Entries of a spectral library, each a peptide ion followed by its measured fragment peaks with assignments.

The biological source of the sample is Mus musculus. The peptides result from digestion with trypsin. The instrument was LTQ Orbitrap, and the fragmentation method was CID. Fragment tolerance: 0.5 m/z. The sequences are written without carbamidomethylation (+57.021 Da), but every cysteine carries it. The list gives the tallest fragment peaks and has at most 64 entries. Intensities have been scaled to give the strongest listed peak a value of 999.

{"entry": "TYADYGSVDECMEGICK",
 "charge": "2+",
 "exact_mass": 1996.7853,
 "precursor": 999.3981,
 "ions": {"307.1": [90, "y2"], "350.1": 70, "451.3": [53, "b4"], "477.3": [312, "y4"], "606.3": [114, "y5"], "614.1": [138, "b5"], "653.3": [65, "b6-18"], "671.3": [65, "b6"], "722.1": 48, "737.3": [146, "y6"], "758.2": [65, "b7"], "774.3": [106, "y13^2"], "800.4": 78, "820.4": 60, "839.1": [154, "b8-18"], "857.1": [246, "b8"], "867.3": [330, "y15^2"], "883.1": 55, "897.3": [298, "y7"], "914.1": 55, "919.0": 49, "944.7": 58, "945.5": 49, "954.4": [111, "b9-18"], "955.4": [47, "b9-18 M+1"], "966.3": 176, "967.1": 62, "972.4": [80, "b9"], "977.0": 59, "981.3": 292, "1008.2": [58, "y8-18"], "1013.6": 56, "1026.4": [199, "y8"], "1078.6": 81, "1101.1": [83, "b10"], "1105.8": 67, "1114.1": 67, "1119.7": 73, "1123.2": 114, "1141.3": [999, "y9"], "1142.5": 65, "1188.6": 48, "1198.1": 54, "1216.3": 80, "1217.5": 48, "1240.3": [222, "y10"], "1310.0": 48, "1313.4": 76, "1327.4": [298, "y11"], "1366.2": 110, "1374.4": [72, "b12-18"], "1384.4": [692, "y12"], "1385.6": 62, "1417.5": 49, "1502.9": 47, "1503.6": [72, "b13-18"], "1520.9": 53, "1521.5": [111, "b13"], "1547.4": [177, "y13"], "1662.6": [150, "y14"], "1673.4": [49, "b15-18"], "1691.3": [212, "b15"], "1733.9": 47, "1851.5": [80, "b16"]}}
Estimated confidence: very high, 99%